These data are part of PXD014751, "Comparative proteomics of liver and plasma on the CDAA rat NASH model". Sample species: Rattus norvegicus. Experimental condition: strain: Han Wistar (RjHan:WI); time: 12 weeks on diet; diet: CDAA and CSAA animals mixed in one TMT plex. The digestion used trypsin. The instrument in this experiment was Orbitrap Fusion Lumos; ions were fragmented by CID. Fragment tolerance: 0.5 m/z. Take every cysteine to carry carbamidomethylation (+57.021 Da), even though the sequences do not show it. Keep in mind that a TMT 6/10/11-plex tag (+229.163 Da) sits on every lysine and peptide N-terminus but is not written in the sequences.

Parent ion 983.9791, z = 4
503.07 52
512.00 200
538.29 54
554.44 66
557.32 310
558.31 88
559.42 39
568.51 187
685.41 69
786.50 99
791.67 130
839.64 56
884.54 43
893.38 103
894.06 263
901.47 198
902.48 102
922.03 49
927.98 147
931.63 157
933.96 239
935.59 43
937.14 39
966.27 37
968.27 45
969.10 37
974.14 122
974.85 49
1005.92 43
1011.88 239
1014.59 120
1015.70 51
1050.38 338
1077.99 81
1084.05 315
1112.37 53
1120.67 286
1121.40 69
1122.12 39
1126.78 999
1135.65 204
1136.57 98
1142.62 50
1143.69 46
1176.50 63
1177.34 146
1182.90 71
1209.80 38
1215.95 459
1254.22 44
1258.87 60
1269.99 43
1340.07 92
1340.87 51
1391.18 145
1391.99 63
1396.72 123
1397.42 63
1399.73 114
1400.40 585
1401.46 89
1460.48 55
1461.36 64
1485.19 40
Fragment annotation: b8^2+ at 512.00, b3 at 538.29, y5 at 557.32, y5 isotope at 558.31, b9^2+ at 568.51, y6 at 685.41, y7 at 786.50, b12^2+ at 791.67, y8-NH3 at 884.54, y8 at 901.47, y8 isotope at 902.48, b23^3+ at 974.14, b24^3+ at 1011.88, y9 at 1014.59, y9 isotope at 1015.70, b9 at 1135.65, b9 isotope at 1136.57, y10 at 1142.62, y10 isotope at 1143.69, y21^2+ at 1269.99, b21^2+ at 1340.07, y23^2+ at 1399.73, b23^2+ at 1460.48
Candidates:
1. HGNPNSEGLPYWPVLDHDEQYLQLDTQPAVDR - fairly confident
Mods: only the fixed ones
Calculated monoisotopic mass: 3931.8968 Da
Precursor mass error: -2.4 ppm
Bond coverage: 12 of 31
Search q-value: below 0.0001
Precursor neutral mass: 3931.887 Da
Residues whose order the peaks leave open: H1-N3, P4-G8, P10-Y11, P13-Y21, P28-R32